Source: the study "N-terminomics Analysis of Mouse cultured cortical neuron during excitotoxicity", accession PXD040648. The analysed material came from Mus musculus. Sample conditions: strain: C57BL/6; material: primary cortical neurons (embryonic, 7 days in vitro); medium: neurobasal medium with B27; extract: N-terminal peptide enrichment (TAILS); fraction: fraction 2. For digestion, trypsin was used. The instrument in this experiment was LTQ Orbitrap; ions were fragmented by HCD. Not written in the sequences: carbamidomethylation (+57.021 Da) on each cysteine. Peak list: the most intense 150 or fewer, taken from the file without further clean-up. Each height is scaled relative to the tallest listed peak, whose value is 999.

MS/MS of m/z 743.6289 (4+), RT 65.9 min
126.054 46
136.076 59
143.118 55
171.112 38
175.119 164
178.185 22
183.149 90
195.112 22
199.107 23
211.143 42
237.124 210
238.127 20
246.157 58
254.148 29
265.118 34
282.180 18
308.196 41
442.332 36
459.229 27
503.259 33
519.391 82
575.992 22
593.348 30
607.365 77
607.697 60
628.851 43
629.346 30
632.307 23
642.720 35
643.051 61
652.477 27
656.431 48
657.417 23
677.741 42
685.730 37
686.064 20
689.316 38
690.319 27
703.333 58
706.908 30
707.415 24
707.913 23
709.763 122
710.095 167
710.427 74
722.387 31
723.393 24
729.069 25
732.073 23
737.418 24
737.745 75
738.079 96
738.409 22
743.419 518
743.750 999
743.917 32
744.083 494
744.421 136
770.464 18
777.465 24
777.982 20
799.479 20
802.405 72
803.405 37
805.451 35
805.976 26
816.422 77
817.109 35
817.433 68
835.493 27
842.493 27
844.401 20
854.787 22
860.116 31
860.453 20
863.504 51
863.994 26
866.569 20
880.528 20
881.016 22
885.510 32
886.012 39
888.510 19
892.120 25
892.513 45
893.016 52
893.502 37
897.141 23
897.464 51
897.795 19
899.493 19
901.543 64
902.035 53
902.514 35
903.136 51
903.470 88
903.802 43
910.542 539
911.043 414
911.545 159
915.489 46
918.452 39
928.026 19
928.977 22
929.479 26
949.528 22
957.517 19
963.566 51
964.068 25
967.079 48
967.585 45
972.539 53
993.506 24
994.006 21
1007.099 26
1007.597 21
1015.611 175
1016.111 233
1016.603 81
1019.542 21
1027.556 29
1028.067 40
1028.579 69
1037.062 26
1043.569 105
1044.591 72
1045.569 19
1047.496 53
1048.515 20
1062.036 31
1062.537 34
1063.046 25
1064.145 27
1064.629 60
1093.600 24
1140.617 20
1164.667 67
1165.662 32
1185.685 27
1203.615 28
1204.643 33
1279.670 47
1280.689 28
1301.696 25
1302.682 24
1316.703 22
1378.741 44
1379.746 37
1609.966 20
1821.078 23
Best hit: TYEEGLK[Dimethyl]HEANNLQLK[Dimethyl]EGLQNMEAR
Confidence: favoured, 70%
Not ruled out: n/a
Precursor neutral mass: 2970.486 Da
What each peak is: 136.08 Y immonium, 175.12 y1, 237.12 a2, 238.13 a2 isotope, 246.16 y2, 265.12 b2, 817.11 y21^3+, 844.40 y7-NH3, 860.12 y22^3+, 860.45 y22^3+ isotope, 903.14 y23^3+, 903.47 y23^3+ isotope, 903.80 y23^3+ 2nd isotope, 918.45 y8, 928.98 y16^2+, 929.48 y16^2+ isotope, 993.51 y17^2+, 994.01 y17^2+ isotope, 1047.50 y9, 1062.04 y18^2+, 1062.54 y18^2+ isotope, 1063.05 y18^2+ 2nd isotope, 1203.62 y10, 1316.70 y11